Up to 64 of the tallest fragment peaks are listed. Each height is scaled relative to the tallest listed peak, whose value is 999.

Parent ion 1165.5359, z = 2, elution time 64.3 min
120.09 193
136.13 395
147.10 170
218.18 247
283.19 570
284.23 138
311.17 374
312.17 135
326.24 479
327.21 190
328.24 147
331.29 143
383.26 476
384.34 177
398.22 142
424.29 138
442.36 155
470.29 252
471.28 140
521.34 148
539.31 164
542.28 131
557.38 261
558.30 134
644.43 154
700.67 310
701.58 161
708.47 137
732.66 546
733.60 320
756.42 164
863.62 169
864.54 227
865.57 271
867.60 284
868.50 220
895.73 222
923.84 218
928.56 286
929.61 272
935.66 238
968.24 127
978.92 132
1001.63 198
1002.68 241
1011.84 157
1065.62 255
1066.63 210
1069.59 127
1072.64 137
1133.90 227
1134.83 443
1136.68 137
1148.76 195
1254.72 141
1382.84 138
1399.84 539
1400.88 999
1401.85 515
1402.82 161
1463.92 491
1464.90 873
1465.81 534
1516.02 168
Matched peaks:
- y1 +K, 147.10
- y2 +A, 218.18
- y3 +L, 331.29
- y6 +TM[Oxidation]E, 708.47
- y8 +GY, 928.56
- y9 +H, 1065.62
- y10 +A, 1136.68
- y13 +PET, 1463.92
- y13²⁺, 732.66
- y17²⁺, 923.84
- b2 +YF, 311.17
- b3 +S, 398.22
- b5 +SG, 542.28
- b8 +PLD, 867.60
- y4-H2O, 442.36
- a2, 283.19
- immonium F, 120.09
- y9 13C, 1066.63
Leading candidate: YFSSGPLDPETAHGYTM[Oxidation]ELAK, confident, 99%
Mods: oxidation on M17; Theoretical neutral mass: 2329.0573 Da; Error: -0.0 ppm; Cleavages seen: 12 of 20; Source protein: Dihydroorotate dehydrogenase (quinone), mitochondrial (TGME49_210790, A0A125YJK1); Protein positions: 196-216; Species: Toxoplasma gondii; Observed mass: 2329.057 Da

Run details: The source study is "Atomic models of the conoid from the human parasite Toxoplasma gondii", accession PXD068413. Sampled organism(s): Toxoplasma gondii. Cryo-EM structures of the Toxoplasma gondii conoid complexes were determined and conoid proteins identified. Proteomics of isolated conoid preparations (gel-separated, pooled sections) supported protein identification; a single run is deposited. Cleaved with trypsin. Acquisition instrument: Orbitrap Eclipse. Fragment tolerance: 0.5 m/z.